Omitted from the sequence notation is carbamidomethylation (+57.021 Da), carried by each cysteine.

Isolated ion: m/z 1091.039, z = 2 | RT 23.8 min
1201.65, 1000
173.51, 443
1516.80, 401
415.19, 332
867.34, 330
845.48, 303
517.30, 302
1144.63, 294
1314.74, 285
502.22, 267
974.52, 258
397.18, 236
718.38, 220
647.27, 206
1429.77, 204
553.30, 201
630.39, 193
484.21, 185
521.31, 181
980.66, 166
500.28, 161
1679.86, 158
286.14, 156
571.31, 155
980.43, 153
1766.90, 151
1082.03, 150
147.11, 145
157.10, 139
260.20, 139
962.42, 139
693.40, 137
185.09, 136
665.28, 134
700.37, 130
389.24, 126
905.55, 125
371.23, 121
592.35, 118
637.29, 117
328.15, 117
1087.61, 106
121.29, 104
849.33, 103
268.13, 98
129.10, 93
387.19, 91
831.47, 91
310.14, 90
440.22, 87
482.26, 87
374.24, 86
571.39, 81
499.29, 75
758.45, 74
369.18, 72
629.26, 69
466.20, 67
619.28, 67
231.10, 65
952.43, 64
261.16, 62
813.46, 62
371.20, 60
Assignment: SPTESYSDIGGLESQIQEIK
Estimated probability: 99%
Other possibilities: none
PTMs: none | Elemental formula: C93H149N23O37 | Theoretical neutral mass: 2180.0485 Da | Intensity explained: 74% | Bonds covered: 18 of 19 | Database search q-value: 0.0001 | Source protein: 26S proteasome regulatory subunit 4 homolog (RPT2, P40327) | Protein's organism: Saccharomyces cerevisiae | Precursor neutral mass: 2180.063 Da | Residues whose order the peaks leave open: S1-P2
Interpreted peaks: 147.11 (y1); 260.20 (y2); 389.24 (y3); 517.30 (y4); 630.39 (y5); 758.45 (y6); 845.48 (y7); 974.52 (y8); 1087.61 (y9); 1144.63 (y10); 1201.65 (y11); 1314.74 (y12); 1429.77 (y13); 1516.80 (y14); 1679.86 (y15); 1766.90 (y16); 185.09 (b2); 286.14 (b3); 415.19 (b4); 502.22 (b5); 665.28 (b6); 867.34 (b8); 980.43 (b9); 129.10 (y1-H2O); 371.23 (y3-H2O); 499.29 (y4-H2O); 500.28 (y4-NH3); 268.13 (b3-H2O); 397.18 (b4-H2O); 484.21 (b5-H2O); 647.27 (b6-H2O); 849.33 (b8-H2O); 962.42 (b9-H2O); 157.10 (a2); 387.19 (a4); 637.29 (a6); 952.43 (a9); 1082.03 (prec-H2O^2+); 231.10 (int(TE)); 310.14 (int(PTE-H2O)); 328.15 (int(PTE)); 371.20 (int(IQE))

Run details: The sample was taken from Saccharomyces cerevisiae. The sample: method: nano C18 LC, Orbitrap Fusion DDA, label-free. The enzyme used for digestion was trypsin. Fragmentation was carried out by HCD.